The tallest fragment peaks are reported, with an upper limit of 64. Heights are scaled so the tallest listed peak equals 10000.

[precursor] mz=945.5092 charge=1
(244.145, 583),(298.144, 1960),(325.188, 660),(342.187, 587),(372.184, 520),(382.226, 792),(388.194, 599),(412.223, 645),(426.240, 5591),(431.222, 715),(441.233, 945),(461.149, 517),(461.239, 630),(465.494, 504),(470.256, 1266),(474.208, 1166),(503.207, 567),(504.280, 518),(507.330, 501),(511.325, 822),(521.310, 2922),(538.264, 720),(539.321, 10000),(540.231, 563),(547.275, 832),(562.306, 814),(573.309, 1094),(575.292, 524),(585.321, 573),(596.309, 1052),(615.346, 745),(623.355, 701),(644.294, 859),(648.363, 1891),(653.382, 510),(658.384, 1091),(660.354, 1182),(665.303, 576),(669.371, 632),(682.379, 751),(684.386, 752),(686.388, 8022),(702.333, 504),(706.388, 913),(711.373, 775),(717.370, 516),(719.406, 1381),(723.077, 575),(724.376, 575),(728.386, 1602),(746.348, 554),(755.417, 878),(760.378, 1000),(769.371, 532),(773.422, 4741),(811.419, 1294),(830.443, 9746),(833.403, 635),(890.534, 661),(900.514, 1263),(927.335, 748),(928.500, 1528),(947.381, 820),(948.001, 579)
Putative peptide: PEAKIFSGP
Estimated probability: 0.99
Alternative assignments: none found
Modified residues: none | Molecular formula: C44H68N10O13 | Theoretical neutral mass: 944.4967 Da | Precursor mass error: +5.5 ppm | Bonds covered: 7 of 8 | Source protein: Integrin alpha-2 (ITGA2, P17301) | Stretches of unproven order: P1-E2
Peaks accounted for:
298.14	b3
426.24	b4
511.33	a5
521.31	b5-H2O
539.32	b5
648.36	y6
669.37	b6-NH3
686.39	b6
719.41	y7
755.42	b7-H2O
773.42	b7
830.44	b8
928.50	precursor-NH3

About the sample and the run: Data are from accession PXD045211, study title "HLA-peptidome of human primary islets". Origin (species): Homo sapiens. The study asks how interferon-alpha changes the HLA class I peptide repertoire presented by pancreatic beta cells, relevant to type 1 diabetes. This dataset holds the validation arm: HLA-I-bound peptides eluted from untreated primary human islet preparations from two non-diabetic donors, each injected twice. Protease: none. Spectra were acquired on timsTOF SCP.